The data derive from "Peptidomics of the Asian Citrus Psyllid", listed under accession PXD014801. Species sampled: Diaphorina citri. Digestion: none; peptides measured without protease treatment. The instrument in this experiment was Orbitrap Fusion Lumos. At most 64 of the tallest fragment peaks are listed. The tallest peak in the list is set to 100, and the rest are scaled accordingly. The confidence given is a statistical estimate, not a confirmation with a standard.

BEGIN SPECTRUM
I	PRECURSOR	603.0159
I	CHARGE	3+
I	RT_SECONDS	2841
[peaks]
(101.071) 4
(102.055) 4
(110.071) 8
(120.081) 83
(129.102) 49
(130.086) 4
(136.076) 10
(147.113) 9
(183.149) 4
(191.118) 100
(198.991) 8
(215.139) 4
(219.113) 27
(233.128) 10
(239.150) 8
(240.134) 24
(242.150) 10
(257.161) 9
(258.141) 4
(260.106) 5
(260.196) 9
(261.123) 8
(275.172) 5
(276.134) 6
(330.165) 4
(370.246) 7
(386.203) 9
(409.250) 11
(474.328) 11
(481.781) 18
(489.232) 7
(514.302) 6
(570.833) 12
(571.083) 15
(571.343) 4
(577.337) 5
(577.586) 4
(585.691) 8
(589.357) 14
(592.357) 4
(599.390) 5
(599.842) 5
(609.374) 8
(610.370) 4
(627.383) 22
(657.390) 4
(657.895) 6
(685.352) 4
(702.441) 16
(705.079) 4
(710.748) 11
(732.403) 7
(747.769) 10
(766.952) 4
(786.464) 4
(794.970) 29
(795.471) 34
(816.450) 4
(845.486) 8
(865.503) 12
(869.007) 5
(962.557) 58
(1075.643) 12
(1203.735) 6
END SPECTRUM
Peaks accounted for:
147.113  y1 +K
260.196  y2 +L
474.328  y4 +TL
589.357  y5 +D
702.441  y6 +I
865.503  y7 +Y
962.557  y8 +P
481.781  y8++
1075.643  y9 +L
1203.735  y10 +K
794.970  y14++
219.113  b2 +AF
276.134  b3 +G
732.403  b7
845.486  b8 +L
129.102  y1-H2O
130.086  y1-NH3
571.343  y5-H2O
657.390  y11-H2O++
191.118  a2
215.139  int TL
233.128  int PY-CO
242.150  int LQ
257.161  int QK
261.123  int PY
330.165  int IDT
370.246  int LQK
386.203  int GSLQ
489.232  int PYID
101.071  imm Q
120.081  imm F
136.076  imm Y
657.895  y11-H2O++ isotope
795.471  y14++ isotope
Peptide: AFGSLQKLPYIDTLLK
Certainty: 0.99
Mods: none
Molecular formula: C86H139N19O23
Precursor error: -1.8 ppm
Explained intensity: 73%
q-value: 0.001
Source protein: Cytochrome b-c1 complex subunit 2, mitochondrial (LOC103510564, A0A3Q0J125)
Taxon: Diaphorina citri
Neutral mass: 1806.026 Da
Order taken from the database: A1-F2, S4-Q6, T13-L14